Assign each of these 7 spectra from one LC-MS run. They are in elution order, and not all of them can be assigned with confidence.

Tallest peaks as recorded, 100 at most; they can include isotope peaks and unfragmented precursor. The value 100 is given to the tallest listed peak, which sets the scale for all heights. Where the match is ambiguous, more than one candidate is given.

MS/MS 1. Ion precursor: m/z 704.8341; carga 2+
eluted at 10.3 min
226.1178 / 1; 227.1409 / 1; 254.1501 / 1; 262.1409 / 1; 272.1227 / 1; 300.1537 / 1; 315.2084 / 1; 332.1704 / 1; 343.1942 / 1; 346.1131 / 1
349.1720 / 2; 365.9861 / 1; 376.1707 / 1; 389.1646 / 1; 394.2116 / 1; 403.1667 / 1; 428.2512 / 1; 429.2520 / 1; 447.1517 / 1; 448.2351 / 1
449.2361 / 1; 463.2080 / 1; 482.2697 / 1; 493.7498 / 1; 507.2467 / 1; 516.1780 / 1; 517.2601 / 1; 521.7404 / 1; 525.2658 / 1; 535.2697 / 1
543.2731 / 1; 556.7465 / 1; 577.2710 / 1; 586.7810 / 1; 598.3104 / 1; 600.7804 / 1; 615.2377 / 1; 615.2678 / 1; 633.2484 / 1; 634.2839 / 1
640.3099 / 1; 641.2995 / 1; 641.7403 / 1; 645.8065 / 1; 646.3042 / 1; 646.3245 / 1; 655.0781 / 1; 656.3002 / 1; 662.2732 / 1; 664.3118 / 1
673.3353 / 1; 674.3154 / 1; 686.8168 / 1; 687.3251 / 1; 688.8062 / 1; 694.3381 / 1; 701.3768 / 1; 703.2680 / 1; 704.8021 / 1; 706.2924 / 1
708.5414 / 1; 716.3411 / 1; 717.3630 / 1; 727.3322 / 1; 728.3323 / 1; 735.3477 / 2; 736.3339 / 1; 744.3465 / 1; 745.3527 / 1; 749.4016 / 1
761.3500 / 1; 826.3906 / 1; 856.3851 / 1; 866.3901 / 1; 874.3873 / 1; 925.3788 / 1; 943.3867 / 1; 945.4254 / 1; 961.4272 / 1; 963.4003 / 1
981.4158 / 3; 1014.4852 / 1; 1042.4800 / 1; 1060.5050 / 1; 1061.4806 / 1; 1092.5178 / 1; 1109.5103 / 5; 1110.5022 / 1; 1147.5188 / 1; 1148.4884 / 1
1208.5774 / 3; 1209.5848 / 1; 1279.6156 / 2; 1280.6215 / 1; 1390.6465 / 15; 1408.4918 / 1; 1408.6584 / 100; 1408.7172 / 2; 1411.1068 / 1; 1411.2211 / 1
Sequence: EAVKDMAESVSDK (confidence 90%)
Bonds covered: 11 of 12 | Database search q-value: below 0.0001 | Source protein: Uncharacterized protein (Amuc_0883, B2UQI1) | Organism: Akkermansia muciniphila
Annotation:
262.1409,y2
300.1537,b3
349.1720,y3
428.2512,b4
429.2520,b4 isotope
448.2351,y4
449.2361,y4 isotope
517.2601,y5-H2O
521.7404,b10-H2O^2+
525.2658,b5-H2O
535.2697,y5
543.2731,b5
640.3099,y12^2+
646.3042,y6-H2O
646.3245,a6
656.3002,b6-H2O
664.3118,y6
674.3154,b6
735.3477,y7
856.3851,b8-H2O
866.3901,y8
874.3873,b8
961.4272,b9
963.4003,y9-H2O
981.4158,y9
1042.4800,b10-H2O
1109.5103,y10
1147.5188,b11
1208.5774,y11
1209.5848,y11 isotope
1279.6156,y12
1280.6215,y12 isotope
1408.6584,parent

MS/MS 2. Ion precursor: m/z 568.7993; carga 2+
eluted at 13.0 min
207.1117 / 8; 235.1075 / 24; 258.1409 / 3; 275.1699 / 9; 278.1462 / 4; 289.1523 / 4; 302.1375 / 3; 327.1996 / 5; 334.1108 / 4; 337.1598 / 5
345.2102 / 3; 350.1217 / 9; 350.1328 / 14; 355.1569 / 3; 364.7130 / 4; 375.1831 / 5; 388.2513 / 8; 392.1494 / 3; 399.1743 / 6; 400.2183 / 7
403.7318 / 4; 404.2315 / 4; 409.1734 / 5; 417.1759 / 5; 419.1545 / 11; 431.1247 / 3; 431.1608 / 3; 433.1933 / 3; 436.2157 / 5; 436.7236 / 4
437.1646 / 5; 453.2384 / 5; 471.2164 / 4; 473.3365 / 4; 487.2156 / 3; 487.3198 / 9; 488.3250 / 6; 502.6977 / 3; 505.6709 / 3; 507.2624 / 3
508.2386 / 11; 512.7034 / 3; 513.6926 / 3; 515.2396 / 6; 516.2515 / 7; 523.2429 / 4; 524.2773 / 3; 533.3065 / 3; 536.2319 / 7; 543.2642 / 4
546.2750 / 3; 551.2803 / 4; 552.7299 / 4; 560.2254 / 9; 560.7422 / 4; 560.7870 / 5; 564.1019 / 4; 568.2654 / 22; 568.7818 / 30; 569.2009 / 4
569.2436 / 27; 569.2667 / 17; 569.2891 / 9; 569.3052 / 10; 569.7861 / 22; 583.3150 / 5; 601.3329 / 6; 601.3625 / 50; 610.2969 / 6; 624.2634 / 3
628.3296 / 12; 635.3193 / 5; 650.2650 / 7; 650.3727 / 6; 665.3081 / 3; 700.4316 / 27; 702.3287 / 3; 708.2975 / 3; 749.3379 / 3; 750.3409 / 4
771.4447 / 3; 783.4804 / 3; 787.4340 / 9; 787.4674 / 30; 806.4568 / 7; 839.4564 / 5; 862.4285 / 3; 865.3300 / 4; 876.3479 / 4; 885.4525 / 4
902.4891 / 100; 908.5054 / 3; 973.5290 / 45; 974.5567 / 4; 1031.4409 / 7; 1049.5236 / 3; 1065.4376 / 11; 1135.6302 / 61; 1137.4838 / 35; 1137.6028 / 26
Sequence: YADSVNVLQK (confidence 99%)
Bonds covered: 8 of 9 | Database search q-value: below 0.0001 | Source protein: Tetratricopeptide repeat protein (Amuc_1744, B2UMK6) | Organism: Akkermansia muciniphila
Annotation:
207.1117,a2
235.1075,b2
258.1409,y2-NH3
275.1699,y2
327.1996,internal NVL
350.1328,b3
388.2513,y3
400.2183,internal SVNV
419.1545,b4-H2O
437.1646,b4
487.3198,y4
508.2386,a5
536.2319,b5
601.3625,y5
650.2650,b6
700.4316,y6
749.3379,b7
787.4674,y7
862.4285,b8
885.4525,y8-NH3
902.4891,y8
973.5290,y9

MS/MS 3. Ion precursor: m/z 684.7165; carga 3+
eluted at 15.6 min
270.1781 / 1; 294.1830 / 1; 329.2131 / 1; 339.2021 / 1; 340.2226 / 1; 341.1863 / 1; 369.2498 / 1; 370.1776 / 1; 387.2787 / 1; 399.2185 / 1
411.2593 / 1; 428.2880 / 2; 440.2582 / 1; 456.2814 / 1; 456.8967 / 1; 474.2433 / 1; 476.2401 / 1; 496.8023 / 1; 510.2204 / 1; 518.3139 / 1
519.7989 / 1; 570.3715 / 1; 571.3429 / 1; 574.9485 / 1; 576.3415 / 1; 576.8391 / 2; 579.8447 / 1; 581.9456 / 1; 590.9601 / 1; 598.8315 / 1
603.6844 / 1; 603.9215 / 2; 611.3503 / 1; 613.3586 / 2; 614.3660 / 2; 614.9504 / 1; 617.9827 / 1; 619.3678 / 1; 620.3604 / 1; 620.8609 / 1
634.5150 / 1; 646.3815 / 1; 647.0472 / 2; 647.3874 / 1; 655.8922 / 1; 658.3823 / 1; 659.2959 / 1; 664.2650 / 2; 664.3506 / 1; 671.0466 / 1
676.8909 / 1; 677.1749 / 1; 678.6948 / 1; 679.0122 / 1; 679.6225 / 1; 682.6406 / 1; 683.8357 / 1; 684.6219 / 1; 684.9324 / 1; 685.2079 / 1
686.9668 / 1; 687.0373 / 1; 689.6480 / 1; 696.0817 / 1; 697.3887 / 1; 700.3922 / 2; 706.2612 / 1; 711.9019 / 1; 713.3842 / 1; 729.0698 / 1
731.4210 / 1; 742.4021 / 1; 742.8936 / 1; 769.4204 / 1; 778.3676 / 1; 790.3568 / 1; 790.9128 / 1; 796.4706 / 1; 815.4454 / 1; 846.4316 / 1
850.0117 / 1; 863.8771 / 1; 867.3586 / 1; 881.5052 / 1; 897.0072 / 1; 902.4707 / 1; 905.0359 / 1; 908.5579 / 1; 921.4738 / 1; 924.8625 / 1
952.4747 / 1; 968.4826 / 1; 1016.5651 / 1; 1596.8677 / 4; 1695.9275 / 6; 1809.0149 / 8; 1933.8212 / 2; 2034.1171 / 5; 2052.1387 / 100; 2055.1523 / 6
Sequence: DKLVLRPSEISNSPEVIR (confidence 90%)
Bonds covered: 9 of 17 | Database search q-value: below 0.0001 | Source protein: Succinate CoA transferase (Amuc_0206, B2UMA1) | Organism: Akkermansia muciniphila
Annotation:
329.2131,a3
339.2021,b3-H2O
456.2814,b4
519.7989,b9^2+
576.3415,b10^2+
611.3503,b11-NH3^2+
613.3586,y5
664.3506,y12^2+
700.3922,y6
742.4021,y13^2+
1596.8677,y14
1695.9275,y15
1809.0149,y16
2052.1387,parent

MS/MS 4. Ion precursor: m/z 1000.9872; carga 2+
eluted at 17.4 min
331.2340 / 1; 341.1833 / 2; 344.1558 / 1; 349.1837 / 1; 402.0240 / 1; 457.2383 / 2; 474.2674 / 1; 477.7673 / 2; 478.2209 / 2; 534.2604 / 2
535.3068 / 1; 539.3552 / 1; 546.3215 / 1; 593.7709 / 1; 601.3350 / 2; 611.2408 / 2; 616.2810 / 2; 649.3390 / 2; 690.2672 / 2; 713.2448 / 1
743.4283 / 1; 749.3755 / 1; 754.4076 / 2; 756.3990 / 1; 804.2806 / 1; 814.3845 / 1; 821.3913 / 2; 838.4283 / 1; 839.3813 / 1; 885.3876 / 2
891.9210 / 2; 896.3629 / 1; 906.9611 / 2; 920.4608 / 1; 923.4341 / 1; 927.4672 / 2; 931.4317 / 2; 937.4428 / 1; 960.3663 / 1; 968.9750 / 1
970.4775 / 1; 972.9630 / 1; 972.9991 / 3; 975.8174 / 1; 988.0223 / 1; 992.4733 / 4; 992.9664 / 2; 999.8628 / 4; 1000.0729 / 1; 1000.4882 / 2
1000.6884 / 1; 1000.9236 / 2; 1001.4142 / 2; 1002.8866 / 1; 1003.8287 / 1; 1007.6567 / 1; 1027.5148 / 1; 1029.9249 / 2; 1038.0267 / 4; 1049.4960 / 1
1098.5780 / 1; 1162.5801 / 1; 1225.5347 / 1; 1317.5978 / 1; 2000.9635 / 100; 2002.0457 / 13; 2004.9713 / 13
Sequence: YKGEPTYLEVGDNNVFR (confidence 90%)
Bonds covered: 8 of 16 | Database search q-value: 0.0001 | Source protein: Acyl-[acyl-carrier-protein]--UDP-N-acetylglucosamine O-acyltransferase (lpxA, B2ULY0) | Organism: Akkermansia muciniphila
Annotation:
349.1837,b3
478.2209,b4
535.3068,y4
649.3390,y5
821.3913,y7
839.3813,b7
920.4608,y8
992.4733,parent-NH3^2+
992.9664,parent-NH3^2+ isotope
1049.4960,y9
1162.5801,y10
2000.9635,parent

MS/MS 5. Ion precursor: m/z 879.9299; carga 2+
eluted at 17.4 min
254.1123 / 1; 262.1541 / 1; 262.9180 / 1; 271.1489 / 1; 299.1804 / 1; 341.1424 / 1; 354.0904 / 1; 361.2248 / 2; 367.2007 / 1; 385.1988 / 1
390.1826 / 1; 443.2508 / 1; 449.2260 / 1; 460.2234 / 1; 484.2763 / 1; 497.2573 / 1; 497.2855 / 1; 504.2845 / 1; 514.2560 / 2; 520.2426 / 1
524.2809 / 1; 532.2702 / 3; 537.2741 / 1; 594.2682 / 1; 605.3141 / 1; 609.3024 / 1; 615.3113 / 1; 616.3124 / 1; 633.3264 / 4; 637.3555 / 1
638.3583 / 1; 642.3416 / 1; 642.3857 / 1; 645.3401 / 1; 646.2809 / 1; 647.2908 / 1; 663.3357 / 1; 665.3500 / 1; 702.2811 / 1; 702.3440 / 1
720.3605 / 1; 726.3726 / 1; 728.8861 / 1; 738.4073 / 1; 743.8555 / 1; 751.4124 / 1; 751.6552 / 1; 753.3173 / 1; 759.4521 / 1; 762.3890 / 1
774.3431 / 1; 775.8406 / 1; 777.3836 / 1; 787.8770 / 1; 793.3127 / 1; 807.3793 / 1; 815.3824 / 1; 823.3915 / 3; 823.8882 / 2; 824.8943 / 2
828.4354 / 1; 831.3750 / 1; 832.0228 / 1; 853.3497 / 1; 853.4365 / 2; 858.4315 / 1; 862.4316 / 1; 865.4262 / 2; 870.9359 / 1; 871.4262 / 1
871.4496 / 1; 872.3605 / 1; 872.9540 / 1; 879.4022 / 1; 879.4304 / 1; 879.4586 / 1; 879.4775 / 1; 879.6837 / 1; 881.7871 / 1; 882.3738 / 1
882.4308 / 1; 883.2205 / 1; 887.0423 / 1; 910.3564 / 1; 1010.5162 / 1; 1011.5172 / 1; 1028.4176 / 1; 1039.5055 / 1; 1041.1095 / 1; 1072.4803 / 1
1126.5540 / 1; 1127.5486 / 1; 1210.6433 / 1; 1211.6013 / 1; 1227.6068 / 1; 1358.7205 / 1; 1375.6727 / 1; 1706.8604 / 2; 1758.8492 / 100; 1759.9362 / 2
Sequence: LPSSFTSGEDTLYVSR (confidence 90%)
Bonds covered: 11 of 15 | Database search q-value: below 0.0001 | Source protein: Glycosyl transferase family 2 (Amuc_0941, B2UQN8) | Organism: Akkermansia muciniphila
Annotation:
262.1541,y2
361.2248,y3
367.2007,b4-H2O
504.2845,a5
514.2560,b5-H2O
524.2809,y4
532.2702,b5
615.3113,b6-H2O
633.3264,b6
637.3555,y5
702.3440,b7-H2O
720.3605,b7
738.4073,y6
777.3836,b8
823.3915,y15^2+
823.8882,y15^2+ isotope
853.4365,y7
870.9359,parent-H2O^2+
871.4262,parent-NH3^2+
1039.5055,y9
1126.5540,y10
1127.5486,y10 isotope
1227.6068,y11
1758.8492,parent

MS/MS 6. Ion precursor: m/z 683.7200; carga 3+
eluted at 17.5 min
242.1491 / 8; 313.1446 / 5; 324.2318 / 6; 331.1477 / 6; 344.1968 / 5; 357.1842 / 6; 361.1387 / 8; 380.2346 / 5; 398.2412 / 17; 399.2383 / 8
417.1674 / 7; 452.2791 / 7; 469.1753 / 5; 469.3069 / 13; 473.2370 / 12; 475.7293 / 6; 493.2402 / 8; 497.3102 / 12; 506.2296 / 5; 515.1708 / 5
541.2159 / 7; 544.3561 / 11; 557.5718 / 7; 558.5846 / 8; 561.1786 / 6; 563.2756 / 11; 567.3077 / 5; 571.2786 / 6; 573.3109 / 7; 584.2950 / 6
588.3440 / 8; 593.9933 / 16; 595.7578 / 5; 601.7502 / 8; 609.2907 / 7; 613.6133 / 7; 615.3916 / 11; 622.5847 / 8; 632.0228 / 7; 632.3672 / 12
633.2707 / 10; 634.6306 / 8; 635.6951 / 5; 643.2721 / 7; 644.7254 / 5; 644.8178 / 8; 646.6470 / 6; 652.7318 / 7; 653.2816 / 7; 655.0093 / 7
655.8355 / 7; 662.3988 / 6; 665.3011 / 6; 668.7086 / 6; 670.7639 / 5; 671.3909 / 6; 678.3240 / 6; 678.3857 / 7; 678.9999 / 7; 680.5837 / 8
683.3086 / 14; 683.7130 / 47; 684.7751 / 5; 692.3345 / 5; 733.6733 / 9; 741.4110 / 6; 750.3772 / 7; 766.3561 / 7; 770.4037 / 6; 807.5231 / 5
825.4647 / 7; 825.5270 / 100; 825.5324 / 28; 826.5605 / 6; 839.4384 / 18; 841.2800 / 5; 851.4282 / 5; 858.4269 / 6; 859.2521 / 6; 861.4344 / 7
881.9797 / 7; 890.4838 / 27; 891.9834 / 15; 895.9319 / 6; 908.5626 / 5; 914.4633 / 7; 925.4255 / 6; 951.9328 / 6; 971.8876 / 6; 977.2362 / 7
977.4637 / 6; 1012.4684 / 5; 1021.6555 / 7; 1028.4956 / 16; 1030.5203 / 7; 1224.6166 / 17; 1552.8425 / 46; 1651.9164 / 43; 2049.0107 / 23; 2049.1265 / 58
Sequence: VGIQVSDASGNPVPLAQLRK (confidence 90%)
Bonds covered: 9 of 19 | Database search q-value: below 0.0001 | Source protein: Outer membrane autotransporter barrel domain protein (Amuc_0687, B2UPY9) | Organism: Akkermansia muciniphila
Annotation:
380.2346,b4-H2O
398.2412,b4
497.3102,b5
544.3561,y4
567.3077,b6-NH3
588.3440,y11-NH3^2+
593.9933,y17^3+
615.3916,y5
770.4037,b8
825.5324,y7
839.4384,b9-H2O
881.9797,y17-NH3^2+
890.4838,y17^2+
914.4633,b10
1021.6555,y9
1028.4956,b11
1224.6166,b13
1552.8425,y15
1651.9164,y16

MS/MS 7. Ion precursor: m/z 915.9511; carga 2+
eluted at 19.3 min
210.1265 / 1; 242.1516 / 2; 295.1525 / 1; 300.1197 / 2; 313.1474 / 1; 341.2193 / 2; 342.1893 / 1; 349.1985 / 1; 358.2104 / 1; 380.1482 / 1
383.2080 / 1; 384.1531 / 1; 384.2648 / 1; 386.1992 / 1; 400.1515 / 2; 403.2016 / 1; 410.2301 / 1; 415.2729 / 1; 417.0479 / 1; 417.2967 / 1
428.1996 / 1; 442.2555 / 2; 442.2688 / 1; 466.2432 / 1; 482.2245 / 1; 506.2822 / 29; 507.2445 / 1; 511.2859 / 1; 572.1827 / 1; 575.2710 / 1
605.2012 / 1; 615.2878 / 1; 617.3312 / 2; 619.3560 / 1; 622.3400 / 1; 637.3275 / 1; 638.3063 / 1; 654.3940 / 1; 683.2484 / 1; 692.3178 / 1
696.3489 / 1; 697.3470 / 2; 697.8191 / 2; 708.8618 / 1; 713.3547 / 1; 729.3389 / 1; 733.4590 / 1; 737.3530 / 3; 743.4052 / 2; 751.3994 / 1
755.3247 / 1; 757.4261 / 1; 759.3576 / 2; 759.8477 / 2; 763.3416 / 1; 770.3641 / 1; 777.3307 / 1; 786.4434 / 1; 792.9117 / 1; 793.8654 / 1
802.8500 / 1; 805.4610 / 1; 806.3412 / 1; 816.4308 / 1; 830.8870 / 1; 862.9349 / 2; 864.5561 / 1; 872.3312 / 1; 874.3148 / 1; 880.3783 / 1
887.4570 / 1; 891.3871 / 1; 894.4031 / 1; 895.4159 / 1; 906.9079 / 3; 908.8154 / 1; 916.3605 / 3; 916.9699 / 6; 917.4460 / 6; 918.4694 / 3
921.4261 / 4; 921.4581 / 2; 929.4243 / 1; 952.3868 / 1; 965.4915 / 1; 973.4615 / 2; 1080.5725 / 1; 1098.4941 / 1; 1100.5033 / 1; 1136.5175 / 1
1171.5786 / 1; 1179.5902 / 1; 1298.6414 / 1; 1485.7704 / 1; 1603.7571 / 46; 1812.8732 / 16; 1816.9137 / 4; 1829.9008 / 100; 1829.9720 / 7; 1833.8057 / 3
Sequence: QVPDSPEC[+57.0215]WLIPPHR (confidence 60%) / something unlisted (confidence 40%)
Annotation:
210.1265,b2-H2O
295.1525,y2-NH3
300.1197,internal PDS
506.2822,y4
619.3560,y5
696.3489,y11^2+
793.8654,y13-NH3^2+
1603.7571,y13

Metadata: Biological source: Akkermansia muciniphila ATCC BAA-835. Conditions of this sample: strain: ATCC BAA-835; treatment: monoculture; medium: BHI base medium; material: cell pellet; time: 24 h. Proteolytic enzyme: trypsin. Instrument of acquisition: timsTOF Pro.